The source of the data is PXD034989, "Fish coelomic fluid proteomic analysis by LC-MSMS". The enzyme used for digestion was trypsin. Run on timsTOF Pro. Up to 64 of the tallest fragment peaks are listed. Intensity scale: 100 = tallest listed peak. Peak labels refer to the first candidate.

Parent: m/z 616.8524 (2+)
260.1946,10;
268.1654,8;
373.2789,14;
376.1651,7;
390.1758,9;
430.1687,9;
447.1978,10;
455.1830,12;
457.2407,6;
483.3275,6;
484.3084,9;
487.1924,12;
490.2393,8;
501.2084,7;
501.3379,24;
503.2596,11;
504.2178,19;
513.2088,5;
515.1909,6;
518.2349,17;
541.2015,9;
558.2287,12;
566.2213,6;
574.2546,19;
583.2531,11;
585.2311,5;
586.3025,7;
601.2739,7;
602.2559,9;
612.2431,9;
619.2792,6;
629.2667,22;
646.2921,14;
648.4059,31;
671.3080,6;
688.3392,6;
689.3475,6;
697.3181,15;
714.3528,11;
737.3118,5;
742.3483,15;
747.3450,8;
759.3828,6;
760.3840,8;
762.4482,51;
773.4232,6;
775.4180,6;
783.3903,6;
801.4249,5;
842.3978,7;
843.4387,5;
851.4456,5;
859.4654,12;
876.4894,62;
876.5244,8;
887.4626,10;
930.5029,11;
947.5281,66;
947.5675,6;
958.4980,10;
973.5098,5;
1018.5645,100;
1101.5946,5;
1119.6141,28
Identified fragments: 1018.56 -> y9, 947.53 -> y8, 876.49 -> y7, 762.45 -> y6, 648.41 -> y5, 1119.61 -> y10, 501.34 -> y4, 504.22 -> int(NNFQ), 373.28 -> y3, 859.47 -> y7-NH3, 714.35 -> b7-H2O, 930.50 -> y8-NH3, 503.26 -> int(NFQI), 447.20 -> int(ANNF), 260.19 -> y2, 390.18 -> int(NFQ), 484.31 -> y4-NH3, 268.17 -> b3-H2O, 483.33 -> y4-H2O, 1101.59 -> y10-H2O, 973.51 -> b9
Proposed peptide: LTAANNFQILK
Reliability: 99%
PTMs: none
Formula: C56H93N15O16
Calculated mass: 1231.6925 Da
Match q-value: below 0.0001
Precursor neutral mass: 1231.690 Da